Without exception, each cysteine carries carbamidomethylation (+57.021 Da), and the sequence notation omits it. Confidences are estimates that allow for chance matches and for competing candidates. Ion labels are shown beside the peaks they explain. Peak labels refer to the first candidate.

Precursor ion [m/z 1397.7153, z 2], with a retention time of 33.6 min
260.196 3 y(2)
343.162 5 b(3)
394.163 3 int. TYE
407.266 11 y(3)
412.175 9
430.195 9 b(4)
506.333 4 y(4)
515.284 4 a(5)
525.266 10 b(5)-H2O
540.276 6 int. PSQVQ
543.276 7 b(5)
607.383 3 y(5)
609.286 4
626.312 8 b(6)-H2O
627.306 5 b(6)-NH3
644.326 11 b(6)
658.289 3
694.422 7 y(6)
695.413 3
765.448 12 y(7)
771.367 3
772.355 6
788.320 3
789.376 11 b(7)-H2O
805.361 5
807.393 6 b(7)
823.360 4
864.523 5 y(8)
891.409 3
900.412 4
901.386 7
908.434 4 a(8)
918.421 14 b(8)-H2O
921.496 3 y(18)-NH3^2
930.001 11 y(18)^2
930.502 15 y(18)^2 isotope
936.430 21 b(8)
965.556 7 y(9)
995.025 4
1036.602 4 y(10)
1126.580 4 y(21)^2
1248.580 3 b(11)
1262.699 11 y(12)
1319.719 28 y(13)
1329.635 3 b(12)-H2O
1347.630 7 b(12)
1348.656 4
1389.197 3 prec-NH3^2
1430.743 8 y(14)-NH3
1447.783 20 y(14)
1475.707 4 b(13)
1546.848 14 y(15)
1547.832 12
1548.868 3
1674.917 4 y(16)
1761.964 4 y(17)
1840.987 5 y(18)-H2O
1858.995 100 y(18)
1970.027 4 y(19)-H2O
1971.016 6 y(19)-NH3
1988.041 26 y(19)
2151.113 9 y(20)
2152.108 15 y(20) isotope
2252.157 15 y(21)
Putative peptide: NLDSITYEPSQVQGPEATVASTVFIK - 99%
Elemental formula: C124H196N30O43
Monoisotopic mass: 2793.4073 Da
Error: +3.1 ppm
Intensity explained: 87%
Bond coverage: 21 of 25
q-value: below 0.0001
Residues whose order the peaks leave open: N1-D3, P15-E16, I25-K26

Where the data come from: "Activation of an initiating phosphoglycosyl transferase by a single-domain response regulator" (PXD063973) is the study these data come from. Taxon: Myxococcus xanthus DK 1622. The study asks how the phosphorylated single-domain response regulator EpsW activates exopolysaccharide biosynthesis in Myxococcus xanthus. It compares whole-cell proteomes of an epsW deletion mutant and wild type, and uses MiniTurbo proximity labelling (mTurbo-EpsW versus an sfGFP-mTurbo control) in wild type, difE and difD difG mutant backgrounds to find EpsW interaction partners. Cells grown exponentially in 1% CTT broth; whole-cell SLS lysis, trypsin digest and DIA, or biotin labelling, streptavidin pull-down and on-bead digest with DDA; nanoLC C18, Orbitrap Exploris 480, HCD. Sample conditions: strain: DK1622 background; material: cells. The enzyme used for digestion was trypsin. Recorded with HCD fragmentation (instrument: Orbitrap Exploris 480).